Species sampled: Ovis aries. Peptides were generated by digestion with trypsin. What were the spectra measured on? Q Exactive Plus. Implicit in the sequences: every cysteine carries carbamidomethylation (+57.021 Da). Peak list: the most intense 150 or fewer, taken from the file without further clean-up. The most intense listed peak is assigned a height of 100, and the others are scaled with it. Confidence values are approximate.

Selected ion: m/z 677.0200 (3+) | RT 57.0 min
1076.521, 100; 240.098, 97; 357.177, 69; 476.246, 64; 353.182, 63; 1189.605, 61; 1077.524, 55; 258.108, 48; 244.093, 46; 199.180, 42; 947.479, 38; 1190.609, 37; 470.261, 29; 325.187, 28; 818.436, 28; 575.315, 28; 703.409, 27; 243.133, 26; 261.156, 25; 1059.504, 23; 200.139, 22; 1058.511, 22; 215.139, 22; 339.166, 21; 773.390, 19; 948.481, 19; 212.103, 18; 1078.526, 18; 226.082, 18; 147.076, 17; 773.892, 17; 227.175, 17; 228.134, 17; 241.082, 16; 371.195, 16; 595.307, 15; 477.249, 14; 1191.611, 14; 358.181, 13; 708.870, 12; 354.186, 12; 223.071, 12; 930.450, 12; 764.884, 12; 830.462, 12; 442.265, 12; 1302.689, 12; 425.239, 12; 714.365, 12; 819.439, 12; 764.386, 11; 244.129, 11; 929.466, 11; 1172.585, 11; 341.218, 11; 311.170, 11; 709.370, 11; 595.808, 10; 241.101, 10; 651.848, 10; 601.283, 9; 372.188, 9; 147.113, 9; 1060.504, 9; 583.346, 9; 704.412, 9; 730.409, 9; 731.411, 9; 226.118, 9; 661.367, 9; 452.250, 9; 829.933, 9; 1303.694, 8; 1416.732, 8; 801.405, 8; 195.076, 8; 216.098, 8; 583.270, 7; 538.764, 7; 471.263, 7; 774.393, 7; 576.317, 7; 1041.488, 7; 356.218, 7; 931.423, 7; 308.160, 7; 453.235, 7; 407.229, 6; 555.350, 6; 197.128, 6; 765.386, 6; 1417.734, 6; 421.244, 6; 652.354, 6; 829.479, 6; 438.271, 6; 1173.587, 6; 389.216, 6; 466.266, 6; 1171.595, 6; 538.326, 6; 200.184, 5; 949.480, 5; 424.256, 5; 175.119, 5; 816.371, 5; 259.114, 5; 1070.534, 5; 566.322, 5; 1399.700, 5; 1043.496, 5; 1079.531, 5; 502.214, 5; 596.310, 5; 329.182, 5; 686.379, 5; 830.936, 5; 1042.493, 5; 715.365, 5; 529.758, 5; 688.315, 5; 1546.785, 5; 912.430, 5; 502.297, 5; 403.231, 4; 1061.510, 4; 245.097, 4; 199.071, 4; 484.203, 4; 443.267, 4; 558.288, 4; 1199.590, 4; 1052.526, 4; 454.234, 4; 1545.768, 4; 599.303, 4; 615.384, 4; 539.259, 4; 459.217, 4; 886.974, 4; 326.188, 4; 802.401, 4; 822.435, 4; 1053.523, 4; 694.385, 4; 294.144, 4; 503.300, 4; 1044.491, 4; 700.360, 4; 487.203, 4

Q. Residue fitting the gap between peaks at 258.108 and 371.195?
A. Delta = 113.087; match: leucine or isoleucine (L/I) (residue mass 113.084).

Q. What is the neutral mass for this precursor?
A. 2028.038 Da [(m/z − 1.00728) × 3].

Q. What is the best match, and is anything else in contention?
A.
  EQLIENLIEEDKVSQNK [high]

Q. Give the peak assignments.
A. 147.113 y1 | 261.156 y2 | 389.216 y3 | 476.246 y4 | 575.315 y5 | 703.409 y6 | 818.436 y7 | 947.479 y8 | 1076.521 y9 | 538.764 y9 2+ | 1189.605 y10 | 595.307 y10 2+ | 1302.689 y11 | 651.848 y11 2+ | 1416.732 y12 | 708.870 y12 2+ | 1545.768 y13 | 773.390 y13 2+ | 829.933 y14 2+ | 258.108 b2 | 371.195 b3 | 244.129 y2-NH3 | 372.188 y3-NH3 | 459.217 y4-NH3 | 558.288 y5-NH3 | 686.379 y6-NH3 | 801.405 y7-NH3 | 929.466 y8-H2O | 930.450 y8-NH3 | 1058.511 y9-H2O | 1059.504 y9-NH3 | 529.758 y9-H2O 2+ | 1171.595 y10-H2O | 1172.585 y10-NH3 | 1399.700 y12-NH3 | 700.360 y12-NH3 2+ | 764.386 y13-H2O 2+ | 764.884 y13-NH3 2+ | 240.098 b2-H2O | 241.082 b2-NH3 | 353.182 b3-H2O | 466.266 b4-H2O | 822.435 b7-H2O | 199.180 internal LI-CO | 200.139 internal NL-CO | 215.139 internal IE-CO | 216.098 internal SQ | 226.082 internal EN-H2O | 227.175 internal LI | 228.134 internal NL | 243.133 internal IE | 244.093 internal EN | 339.166 internal IEN-H2O | 341.218 internal NLI | 356.218 internal LIE | 357.177 internal IEN | 470.261 internal LIEN | 487.203 internal IEED | 502.214 internal EEDK | 200.184 internal LI-CO M+1 | 241.101 b2-H2O M+1 | 245.097 internal EN M+1 | 259.114 b2 M+1 | 354.186 b3-H2O M+1 | 358.181 internal IEN M+1 | 471.263 internal LIEN M+1 | 477.249 y4 M+1 | 576.317 y5 M+1 | 595.808 y10 2+ M+1 | 596.310 y10 2+ M+2 | 652.354 y11 2+ M+1 | 704.412 y6 M+1 | 709.370 y12 2+ M+1 | 765.386 y13-NH3 2+ M+1 | 773.892 y13 2+ M+1 | 774.393 y13 2+ M+2 | 802.401 y7-NH3 M+1 | 819.439 y7 M+1 | 948.481 y8 M+1 | 949.480 y8 M+2 | 1060.504 y9-NH3 M+1 | 1061.510 y9-NH3 M+2 | 1077.524 y9 M+1 | 1078.526 y9 M+2 | 1079.531 y9 M+3 | 1173.587 y10-NH3 M+1 | 1190.609 y10 M+1 | 1191.611 y10 M+2 | 1303.694 y11 M+1 | 1417.734 y12 M+1

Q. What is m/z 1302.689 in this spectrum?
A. That's y11 at m/z 1302.689, in other words the last 11 residues (LIEEDKVSQNK), charge 1+.